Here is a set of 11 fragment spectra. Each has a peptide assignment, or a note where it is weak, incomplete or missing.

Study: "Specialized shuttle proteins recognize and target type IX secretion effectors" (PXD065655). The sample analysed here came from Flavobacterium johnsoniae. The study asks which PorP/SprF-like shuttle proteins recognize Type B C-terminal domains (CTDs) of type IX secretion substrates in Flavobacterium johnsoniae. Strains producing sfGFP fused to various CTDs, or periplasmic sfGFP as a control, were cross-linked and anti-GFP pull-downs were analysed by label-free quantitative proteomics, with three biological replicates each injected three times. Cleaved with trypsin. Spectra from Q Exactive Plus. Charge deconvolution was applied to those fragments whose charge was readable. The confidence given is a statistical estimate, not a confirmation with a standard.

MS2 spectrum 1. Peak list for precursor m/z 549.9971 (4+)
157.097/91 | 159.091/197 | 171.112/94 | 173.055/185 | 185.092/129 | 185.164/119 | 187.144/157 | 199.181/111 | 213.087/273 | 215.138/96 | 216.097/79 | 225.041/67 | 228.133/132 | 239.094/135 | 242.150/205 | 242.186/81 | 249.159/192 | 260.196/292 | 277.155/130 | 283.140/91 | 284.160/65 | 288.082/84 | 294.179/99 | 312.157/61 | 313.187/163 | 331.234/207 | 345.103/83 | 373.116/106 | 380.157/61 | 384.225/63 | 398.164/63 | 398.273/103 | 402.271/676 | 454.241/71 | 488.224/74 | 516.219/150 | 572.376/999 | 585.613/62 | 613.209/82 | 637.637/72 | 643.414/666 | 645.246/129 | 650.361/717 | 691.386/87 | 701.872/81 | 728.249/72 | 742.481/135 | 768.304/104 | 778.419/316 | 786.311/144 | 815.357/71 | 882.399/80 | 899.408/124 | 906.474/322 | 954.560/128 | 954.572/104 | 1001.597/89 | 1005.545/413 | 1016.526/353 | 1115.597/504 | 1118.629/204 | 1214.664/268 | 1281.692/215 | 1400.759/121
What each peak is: 173.055 b2+; 228.133 GVA internal; 242.150 AGL internal; 242.186 y2-H2O+; 260.196 y2+; 288.082 b3+; 312.157 PDV internal; 313.187 AGLA internal; 331.234 y3+; 345.103 b4+; 373.116 C(cam)PD internal; 402.271 y4+; 572.376 y6+; 613.209 b12-H2O++; 643.414 y7+; 728.249 b14++; 742.481 y8+; 954.560 y10+
What it could be:
- DGDGVADKDDAC(cam)PDVAGLAALK + an aluminium ion in place of three protons (+23.958 Da) (site open) (40%)

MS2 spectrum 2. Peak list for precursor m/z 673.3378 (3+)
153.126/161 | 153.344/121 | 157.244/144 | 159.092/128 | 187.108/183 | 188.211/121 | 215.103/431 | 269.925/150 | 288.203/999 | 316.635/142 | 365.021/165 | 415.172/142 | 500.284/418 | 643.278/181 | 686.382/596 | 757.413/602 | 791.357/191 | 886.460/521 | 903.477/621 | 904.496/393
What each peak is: 187.108 SV internal; 288.203 y2+; 415.172 b3+; 500.284 y4+; 643.278 b5+; 686.382 y6+; 757.413 y7+; 886.460 y8+
What it could be:
- YNHIDFITQEASVPDIR (90%)
Intensity explained: 57%; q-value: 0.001; Residues the ladder does not order: Y1-H3, I4-D5, F6-Q9, S12-V13, P14-D15, I16-R17

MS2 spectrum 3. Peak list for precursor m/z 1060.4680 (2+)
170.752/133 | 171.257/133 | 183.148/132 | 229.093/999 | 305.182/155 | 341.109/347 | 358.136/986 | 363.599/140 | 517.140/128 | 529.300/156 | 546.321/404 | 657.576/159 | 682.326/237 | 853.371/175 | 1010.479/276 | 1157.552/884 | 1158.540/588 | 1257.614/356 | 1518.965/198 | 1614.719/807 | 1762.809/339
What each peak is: 229.093 b2+; 305.182 y3+; 341.109 b3-NH3+; 358.136 b3+; 1762.809 y17+
What it could be:
- NNEFN(deam)GNAVFYDSDGAVASK (40%)
- NNEFNGNAVFYDSDGAVASK with an M+1 precursor (10%)
- NNEFNGN(deam)AVFYDSDGAVASK (5%)
Deamidation and a 13C precursor both add about 1 Da.

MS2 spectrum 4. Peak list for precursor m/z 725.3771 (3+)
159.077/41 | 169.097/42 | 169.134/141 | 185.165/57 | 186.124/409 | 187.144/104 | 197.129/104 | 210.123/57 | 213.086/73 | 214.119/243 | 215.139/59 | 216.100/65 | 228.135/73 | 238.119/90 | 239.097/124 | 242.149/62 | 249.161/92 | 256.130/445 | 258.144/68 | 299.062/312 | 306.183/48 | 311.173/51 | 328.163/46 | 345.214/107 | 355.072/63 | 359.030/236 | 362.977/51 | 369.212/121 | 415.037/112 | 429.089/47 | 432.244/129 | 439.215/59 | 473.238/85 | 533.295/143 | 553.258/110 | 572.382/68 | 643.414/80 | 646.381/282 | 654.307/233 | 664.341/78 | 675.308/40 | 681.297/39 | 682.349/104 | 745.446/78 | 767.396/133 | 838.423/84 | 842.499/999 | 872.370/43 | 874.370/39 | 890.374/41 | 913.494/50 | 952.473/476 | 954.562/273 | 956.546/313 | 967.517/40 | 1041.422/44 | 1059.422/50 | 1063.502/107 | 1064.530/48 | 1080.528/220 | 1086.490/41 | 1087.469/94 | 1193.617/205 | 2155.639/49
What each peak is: 159.077 b2+; 228.135 VAG internal; 258.144 y5-H2O++; 311.173 NPV internal; 345.214 y3+; 432.244 y4+; 473.238 b5+; 533.295 y5+; 646.381 y6+; 745.446 y7+; 842.499 y8+; 872.370 b9-H2O+; 890.374 b9+; 956.546 y9+; 1086.490 b11-H2O+; 1087.469 b11-NH3+
What it could be:
- TGTNVAGC(cam)ELTLNPVITSPTK with an M+1 precursor (99%)
Intensity explained: 31%; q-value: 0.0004; Organism: Flavobacterium johnsoniae; Residues the ladder does not order: T1-G2, T3-V5, A6-E9, L10-L12, P19-K21

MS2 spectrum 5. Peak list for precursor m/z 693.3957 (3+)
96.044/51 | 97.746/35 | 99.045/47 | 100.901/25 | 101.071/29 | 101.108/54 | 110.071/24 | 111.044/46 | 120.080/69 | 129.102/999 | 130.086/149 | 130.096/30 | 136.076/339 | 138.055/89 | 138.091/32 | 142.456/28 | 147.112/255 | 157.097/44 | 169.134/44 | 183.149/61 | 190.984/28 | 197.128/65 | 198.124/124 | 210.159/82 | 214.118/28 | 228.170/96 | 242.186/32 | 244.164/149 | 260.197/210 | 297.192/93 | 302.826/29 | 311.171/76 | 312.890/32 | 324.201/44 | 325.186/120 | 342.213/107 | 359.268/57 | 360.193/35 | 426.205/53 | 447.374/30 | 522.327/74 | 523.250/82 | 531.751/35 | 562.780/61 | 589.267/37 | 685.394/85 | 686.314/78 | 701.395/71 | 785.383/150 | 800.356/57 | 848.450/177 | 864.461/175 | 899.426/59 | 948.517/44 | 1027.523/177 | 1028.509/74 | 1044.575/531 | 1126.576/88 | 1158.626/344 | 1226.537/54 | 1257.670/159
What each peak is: 101.071 immonium Q; 101.108 immonium K; 110.071 immonium H; 129.102 y1-H2O+; 130.086 y1-NH3+; 147.112 y1+; 242.186 y2-H2O+; 260.197 y2+; 848.450 y15++
What it could be:
- RLLRHGETGSIQMPIELK (25%)
- KKILVMAALAIC(cam)SFANAQK with an M+1 precursor (20%)
More than one sequence is compatible with the scan.

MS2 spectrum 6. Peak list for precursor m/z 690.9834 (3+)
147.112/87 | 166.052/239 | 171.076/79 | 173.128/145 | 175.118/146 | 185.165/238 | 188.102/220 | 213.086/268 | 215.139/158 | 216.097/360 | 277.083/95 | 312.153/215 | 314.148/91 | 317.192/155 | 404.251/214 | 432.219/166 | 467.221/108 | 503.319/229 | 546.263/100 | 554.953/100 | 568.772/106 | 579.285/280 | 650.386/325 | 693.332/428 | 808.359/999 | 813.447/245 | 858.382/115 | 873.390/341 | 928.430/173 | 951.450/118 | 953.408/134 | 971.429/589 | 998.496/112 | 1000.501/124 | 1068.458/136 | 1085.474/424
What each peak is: 175.118 y1+; 188.102 a2+; 216.097 b2+; 317.192 y3+; 432.219 y4+; 579.285 y5+; 693.332 y6+; 808.359 y7+; 873.390 b8+; 928.430 y16++; 953.408 y8-H2O+; 971.429 y8+; 1068.458 y9-NH3+; 1085.474 y9+
What it could be:
- NTGEDKDLINYN(deam)NFDAAR (95%)
Intensity explained: 56%; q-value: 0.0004; Organism: Flavobacterium johnsoniae; Residues the ladder does not order: N1-T2, G3-L8

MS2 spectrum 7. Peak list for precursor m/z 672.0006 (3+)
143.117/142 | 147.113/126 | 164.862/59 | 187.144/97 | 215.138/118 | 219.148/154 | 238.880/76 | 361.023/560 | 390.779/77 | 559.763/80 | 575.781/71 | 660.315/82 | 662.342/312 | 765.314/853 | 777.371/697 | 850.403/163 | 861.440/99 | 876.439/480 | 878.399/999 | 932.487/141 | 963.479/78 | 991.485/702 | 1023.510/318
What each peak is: 147.113 y1+; 662.342 y7+; 765.314 b6+; 777.371 y8+; 850.403 a7+; 876.439 y9+; 878.399 b7+; 991.485 b8+; 1023.510 y10+
What it could be:
- (ac)-HQDNLDLLFVDGNTATAK (35%)

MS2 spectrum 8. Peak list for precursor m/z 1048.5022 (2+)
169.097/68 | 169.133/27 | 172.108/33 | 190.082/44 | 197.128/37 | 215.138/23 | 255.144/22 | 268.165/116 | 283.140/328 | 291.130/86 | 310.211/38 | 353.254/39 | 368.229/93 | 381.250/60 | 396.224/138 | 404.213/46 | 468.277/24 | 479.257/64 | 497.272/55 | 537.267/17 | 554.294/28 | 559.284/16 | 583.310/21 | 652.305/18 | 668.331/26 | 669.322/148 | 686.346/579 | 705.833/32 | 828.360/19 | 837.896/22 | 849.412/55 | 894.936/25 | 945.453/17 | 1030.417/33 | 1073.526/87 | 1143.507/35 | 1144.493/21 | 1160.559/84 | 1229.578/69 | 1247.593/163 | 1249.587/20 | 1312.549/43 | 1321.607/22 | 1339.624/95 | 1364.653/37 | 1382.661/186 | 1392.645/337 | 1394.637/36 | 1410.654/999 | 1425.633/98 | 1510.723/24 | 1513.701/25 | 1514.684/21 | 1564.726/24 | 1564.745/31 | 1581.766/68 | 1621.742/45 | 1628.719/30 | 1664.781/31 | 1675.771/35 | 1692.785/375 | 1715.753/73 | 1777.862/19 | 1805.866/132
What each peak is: nothing assigned
What it could be: no confident match

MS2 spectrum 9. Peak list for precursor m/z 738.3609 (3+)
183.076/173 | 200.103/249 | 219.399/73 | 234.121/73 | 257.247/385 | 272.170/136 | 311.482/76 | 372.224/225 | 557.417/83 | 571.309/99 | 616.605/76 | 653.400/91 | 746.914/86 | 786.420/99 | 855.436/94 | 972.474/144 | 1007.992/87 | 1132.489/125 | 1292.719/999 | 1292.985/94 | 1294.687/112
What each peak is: 183.076 b2-NH3+; 200.103 b2+; 372.224 y4+; 653.400 y7+; 746.914 y15++; 855.436 y17++; 1292.719 y13+
What it could be:
- AQGSC(cam)GC(cam)TVPTSPKEPIAPGAK (90%)
Intensity explained: 54%; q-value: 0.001; Organism: Flavobacterium johnsoniae; Residues the ladder does not order: A1-Q2, G3-C5, G6-C7, T8-V9, P10-E15, P16-A18, P19-K22

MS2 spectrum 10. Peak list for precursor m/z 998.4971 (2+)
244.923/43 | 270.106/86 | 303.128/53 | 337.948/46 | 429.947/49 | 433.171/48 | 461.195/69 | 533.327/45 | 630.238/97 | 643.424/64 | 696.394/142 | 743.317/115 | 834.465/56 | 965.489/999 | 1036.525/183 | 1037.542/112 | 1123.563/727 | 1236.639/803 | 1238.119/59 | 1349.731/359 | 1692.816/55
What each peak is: 270.106 b3-H2O+; 303.128 TSN internal; 433.171 PGDY internal; 533.327 y5+; 630.238 b7-NH3+; 696.394 y6+; 743.317 b8-NH3+; 965.489 y9+; 1036.525 y10+; 1123.563 y11+; 1236.639 y12+; 1349.731 y13+
What it could be:
- GETSNSAIISAPGDYSVTVK (90%)
Intensity explained: 87%; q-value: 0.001; Organism: Flavobacterium johnsoniae; Residues the ladder does not order: G1-A7, P12-D14, S16-K20

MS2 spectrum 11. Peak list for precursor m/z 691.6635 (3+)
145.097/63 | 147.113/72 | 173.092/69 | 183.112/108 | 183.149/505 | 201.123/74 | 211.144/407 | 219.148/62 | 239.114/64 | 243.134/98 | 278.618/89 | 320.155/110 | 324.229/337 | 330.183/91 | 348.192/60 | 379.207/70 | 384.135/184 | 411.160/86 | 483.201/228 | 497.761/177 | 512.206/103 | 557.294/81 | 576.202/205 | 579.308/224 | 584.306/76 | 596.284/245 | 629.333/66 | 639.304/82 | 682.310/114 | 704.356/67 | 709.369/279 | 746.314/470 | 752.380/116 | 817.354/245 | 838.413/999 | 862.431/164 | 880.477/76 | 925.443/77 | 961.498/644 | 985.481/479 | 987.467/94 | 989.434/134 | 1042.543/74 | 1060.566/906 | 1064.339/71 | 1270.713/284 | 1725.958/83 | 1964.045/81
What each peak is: 330.183 FVT-H2O internal; 348.192 FVT internal; 384.135 b3+; 411.160 y4-CH4SO+; 483.201 b4+; 576.202 y5+; 596.284 b5+; 682.310 y7-CH4SO+; 709.369 b6+; 746.314 y7+; 817.354 y8+; 838.413 b7+; 925.443 y10-CH4SO+; 985.481 b8+; 989.434 y10+
What it could be:
- DHMVLLEFVTAAGITHGM(ox)D (98%)
Intensity explained: 41%; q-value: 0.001; Organism: Aequorea victoria; Residues the ladder does not order: D1-M3, T10-A11, G13-I14, T15-D19